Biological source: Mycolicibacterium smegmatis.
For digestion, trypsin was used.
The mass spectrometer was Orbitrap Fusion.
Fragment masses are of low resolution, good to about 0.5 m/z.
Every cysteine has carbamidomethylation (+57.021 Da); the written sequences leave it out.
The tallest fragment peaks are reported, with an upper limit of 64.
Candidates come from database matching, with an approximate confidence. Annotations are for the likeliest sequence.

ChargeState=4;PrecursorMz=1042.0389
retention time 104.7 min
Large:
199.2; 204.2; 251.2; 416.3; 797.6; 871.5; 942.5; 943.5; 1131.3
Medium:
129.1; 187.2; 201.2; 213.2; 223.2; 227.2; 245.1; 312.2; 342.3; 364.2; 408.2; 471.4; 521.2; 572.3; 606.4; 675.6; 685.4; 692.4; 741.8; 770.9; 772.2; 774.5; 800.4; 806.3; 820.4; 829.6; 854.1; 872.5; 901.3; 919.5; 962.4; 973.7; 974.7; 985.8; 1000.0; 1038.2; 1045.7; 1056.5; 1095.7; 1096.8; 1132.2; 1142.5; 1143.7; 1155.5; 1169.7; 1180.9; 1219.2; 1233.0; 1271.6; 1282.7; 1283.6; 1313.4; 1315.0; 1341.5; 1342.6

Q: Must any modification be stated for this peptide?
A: No modification to report.

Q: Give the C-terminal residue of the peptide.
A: Lysine (K)

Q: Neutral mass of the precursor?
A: Subtract 1.00728 from the m/z and multiply the result by 4: 4164.126 Da.

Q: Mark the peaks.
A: 204.2 -> y2, 416.3 -> y4, 685.4 -> y6, 800.4 -> y7, 871.5 -> y8, 942.5 -> y9, 1142.5 -> y11, 1271.6 -> y12, 829.6 -> y16(2+), 1038.2 -> y20(2+), 692.4 -> y20(3+), 1095.7 -> y21(2+), 1131.3 -> y22(2+), 1180.9 -> y23(2+), 227.2 -> b2, 342.3 -> b3, 471.4 -> b4, 820.4 -> b7, 919.5 -> b8, 1169.7 -> b10, 1282.7 -> b11, 797.6 -> b14(2+), 854.1 -> b15(2+), 1219.2 -> b22(2+), 129.1 -> y1-H2O, 187.2 -> y2-NH3, 199.2 -> a2, 606.4 -> a5, 872.5 -> y8 iso1, 943.5 -> y9 iso1, 1143.7 -> y11 iso1

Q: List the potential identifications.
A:
- LLDEYADVIHLPVDIVVADKFAADAEAETVAADRIPDGK, probability 0.99

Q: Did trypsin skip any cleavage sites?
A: Uncut after K20 and R34; total 2.

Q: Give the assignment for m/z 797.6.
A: The m/z 797.6 peak is b14(2+), meaning the first 14 residues (LLDEYADVIHLPVD), charge 2+.

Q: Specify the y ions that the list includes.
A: y2, y4, y6, y7, y8, y9, y11, y12, y16, y20, y21, y22 and y23.

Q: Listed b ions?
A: b2, b3, b4, b7, b8, b10, b11, b14, b15 and b22.